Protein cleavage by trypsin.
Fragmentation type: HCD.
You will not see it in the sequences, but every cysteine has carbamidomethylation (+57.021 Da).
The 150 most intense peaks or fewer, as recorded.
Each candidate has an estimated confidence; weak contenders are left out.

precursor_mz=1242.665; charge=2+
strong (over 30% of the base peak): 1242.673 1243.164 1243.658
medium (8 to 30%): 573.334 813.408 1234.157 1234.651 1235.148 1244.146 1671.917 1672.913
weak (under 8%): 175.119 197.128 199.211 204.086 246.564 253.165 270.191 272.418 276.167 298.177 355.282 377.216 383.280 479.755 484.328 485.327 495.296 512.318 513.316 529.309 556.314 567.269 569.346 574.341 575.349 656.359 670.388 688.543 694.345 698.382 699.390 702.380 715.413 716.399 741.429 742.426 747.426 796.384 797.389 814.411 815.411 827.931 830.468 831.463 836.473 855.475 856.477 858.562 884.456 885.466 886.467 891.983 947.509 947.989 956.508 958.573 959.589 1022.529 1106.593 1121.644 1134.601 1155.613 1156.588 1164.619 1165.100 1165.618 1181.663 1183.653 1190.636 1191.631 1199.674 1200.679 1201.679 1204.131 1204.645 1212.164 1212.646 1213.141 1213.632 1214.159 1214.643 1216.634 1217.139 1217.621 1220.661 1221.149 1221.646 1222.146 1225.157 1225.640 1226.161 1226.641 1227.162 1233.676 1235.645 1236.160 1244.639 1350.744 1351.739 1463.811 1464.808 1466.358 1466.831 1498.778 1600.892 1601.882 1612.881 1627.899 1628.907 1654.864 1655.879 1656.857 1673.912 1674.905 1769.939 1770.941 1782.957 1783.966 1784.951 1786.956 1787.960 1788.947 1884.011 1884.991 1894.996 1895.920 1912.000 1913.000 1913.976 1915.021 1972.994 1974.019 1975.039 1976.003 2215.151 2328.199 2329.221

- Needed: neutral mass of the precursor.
  By the relation M = (m/z − 1.00728) × 2, M is 2483.315 Da.

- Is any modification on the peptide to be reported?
  No, none to report.

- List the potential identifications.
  {"RLLEGEDAHLTQYKKEPVTTR": "99%"}

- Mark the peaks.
  175.119: y1+ | 197.128: internal PV | 253.165: b2-NH3+ | 270.191: b2+ | 276.167: y2+ | 298.177: internal PVT | 355.282: a3+ | 377.216: y3+ | 383.280: b3+ | 484.328: a4+ | 485.327: a4+ iso1 | 495.296: b4-NH3+ | 512.318: b4+ | 513.316: b4+ iso1 | 556.314: y5-NH3+ | 569.346: b5+ | 573.334: y5+ | 574.341: y5+ iso1 | 575.349: y5+ iso2 | 670.388: a6+ | 698.382: b6+ | 699.390: b6+ iso1 | 702.380: y6+ | 796.384: b7-NH3+ | 797.389: b7-NH3+ iso1 | 813.408: b7+ | 814.411: b7+ iso1 | 815.411: b7+ iso2 | 827.931: b14++ | 830.468: y7+ | 836.473: y14++ | 884.456: b8+ | 885.466: y15-NH3++ | 891.983: b15++ | 947.509: b16-H2O++ | 947.989: b16-NH3++ | 956.508: b16++ | 958.573: y8+ | 1106.593: a10+ | 1121.644: y9+ | 1134.601: b10+ | 1155.613: b20++ | 1164.619: y20++ | 1217.621: b11-H2O+ | 1233.676: parent-H2O++ | 1234.157: parent-NH3++ | 1234.651: parent-NH3++ iso1 | 1235.148: parent-NH3++ iso2 | 1235.645: parent-NH3++ iso3 | 1242.673: parent++ | 1243.164: parent++ iso1 | 1243.658: parent++ iso2 | 1350.744: y11+ | 1351.739: y11+ iso1 | 1463.811: y12+ | 1464.808: y12+ iso1 | 1600.892: y13+ | 1654.864: b14+ | 1655.879: b14+ iso1 | 1671.917: y14+ | 1672.913: y14+ iso1 | 1673.912: y14+ iso2 | 1674.905: y14+ iso3 | 1769.939: y15-NH3+ | 1770.941: y15-NH3+ iso1 | 1782.957: b15+ | 1783.966: b15+ iso1 | 1786.956: y15+ | 1787.960: y15+ iso1 | 1884.011: a16+ | 1894.996: b16-NH3+ | 1912.000: b16+ | 1913.000: b16+ iso1 | 1972.994: y17+ | 2215.151: y19+ | 2328.199: y20+ | 2329.221: y20+ iso1

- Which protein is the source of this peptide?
  Keratin, type I cytoskeletal 17 (KRT17, Q04695), residues 386 to 406.